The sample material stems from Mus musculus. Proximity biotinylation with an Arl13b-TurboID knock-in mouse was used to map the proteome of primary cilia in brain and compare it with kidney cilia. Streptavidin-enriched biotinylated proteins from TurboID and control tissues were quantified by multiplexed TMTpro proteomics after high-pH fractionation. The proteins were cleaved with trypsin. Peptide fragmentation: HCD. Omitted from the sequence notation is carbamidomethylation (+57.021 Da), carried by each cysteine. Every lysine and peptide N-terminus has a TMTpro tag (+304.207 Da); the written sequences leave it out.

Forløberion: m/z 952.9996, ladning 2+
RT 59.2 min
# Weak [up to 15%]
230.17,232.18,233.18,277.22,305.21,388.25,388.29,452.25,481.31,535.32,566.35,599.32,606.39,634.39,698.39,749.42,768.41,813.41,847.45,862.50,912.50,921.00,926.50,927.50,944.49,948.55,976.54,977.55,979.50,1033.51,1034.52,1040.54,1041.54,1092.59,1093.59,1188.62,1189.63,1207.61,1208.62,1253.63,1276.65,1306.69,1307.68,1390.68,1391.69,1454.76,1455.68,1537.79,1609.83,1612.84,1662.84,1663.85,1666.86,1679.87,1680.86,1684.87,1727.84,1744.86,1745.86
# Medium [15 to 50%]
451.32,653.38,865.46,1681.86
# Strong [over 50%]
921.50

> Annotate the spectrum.
| m/z | ion |
|---|---|
| 305.21 | whole tag |
| 451.32 | y1+ |
| 452.25 | b1+ |
| 535.32 | b2-CH4SO+ |
| 566.35 | y2+ |
| 599.32 | b2+ |
| 634.39 | b3-CH4SO+ |
| 653.38 | y3+ |
| 698.39 | b3+ |
| 749.42 | b4-CH4SO+ |
| 768.41 | y4+ |
| 813.41 | b4+ |
| 847.45 | y5-H2O+ |
| 862.50 | b5-CH4SO+ |
| 865.46 | y5+ |
| 921.00 | precursor-CH4SO++ |
| 926.50 | b5+ |
| 944.49 | precursor-NH3++ |
| 976.54 | b6-CH4SO+ |
| 979.50 | y6+ |
| 1040.54 | b6+ |
| 1092.59 | y7+ |
| 1188.62 | b8-CH4SO+ |
| 1207.61 | y8+ |
| 1306.69 | y9+ |
| 1390.68 | b10-CH4SO+ |

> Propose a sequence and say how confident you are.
{"M(+15.99)FVDLNPDSDK": 0.99}

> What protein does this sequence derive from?
Guanine nucleotide-binding protein subunit alpha-11 (Gna11, P21278), residues 312 to 322 (shared; other genes: 1).